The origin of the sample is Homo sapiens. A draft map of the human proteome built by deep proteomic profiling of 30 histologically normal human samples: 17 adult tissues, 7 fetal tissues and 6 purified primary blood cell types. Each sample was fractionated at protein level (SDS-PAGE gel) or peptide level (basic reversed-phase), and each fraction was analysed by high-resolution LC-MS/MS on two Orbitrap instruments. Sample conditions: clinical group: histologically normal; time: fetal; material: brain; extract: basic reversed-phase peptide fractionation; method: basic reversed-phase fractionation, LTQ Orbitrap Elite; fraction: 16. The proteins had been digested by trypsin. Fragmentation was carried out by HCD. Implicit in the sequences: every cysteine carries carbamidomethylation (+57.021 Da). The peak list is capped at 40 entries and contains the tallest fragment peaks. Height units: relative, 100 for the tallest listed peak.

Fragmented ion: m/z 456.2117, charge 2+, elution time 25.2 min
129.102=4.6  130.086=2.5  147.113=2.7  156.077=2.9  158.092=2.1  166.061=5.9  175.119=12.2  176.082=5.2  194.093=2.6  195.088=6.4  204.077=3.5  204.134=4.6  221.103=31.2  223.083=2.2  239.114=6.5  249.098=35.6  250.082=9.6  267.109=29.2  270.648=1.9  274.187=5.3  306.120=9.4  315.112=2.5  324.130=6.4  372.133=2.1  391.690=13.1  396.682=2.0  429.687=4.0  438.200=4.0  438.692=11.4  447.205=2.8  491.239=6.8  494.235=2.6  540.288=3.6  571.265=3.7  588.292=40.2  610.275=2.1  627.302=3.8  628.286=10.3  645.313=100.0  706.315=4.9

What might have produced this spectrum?
EHGPGCVR
Posterior probability: 99%
Next best: none

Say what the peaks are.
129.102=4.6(?)  130.086=2.5(?)  147.113=2.7(?)  156.077=2.9(?)  158.092=2.1(y1-NH3)  166.061=5.9(?)  175.119=12.2(y1)  176.082=5.2(?)  194.093=2.6(?)  195.088=6.4(int HG)  204.077=3.5(?)  204.134=4.6(?)  221.103=31.2(?)  223.083=2.2(?)  239.114=6.5(a2)  249.098=35.6(b2-H2O)  250.082=9.6(?)  267.109=29.2(b2)  270.648=1.9(?)  274.187=5.3(y2)  306.120=9.4(b3-H2O)  315.112=2.5(int PGC)  324.130=6.4(b3)  372.133=2.1(int GPGC)  391.690=13.1(y7++)  396.682=2.0(?)  429.687=4.0(?)  438.200=4.0(?)  438.692=11.4(?)  447.205=2.8(parent-H2O++)  491.239=6.8(y4)  494.235=2.6(?)  540.288=3.6(?)  571.265=3.7(y5-NH3)  588.292=40.2(y5)  610.275=2.1(?)  627.302=3.8(?)  628.286=10.3(y6-NH3)  645.313=100.0(y6)  706.315=4.9(?)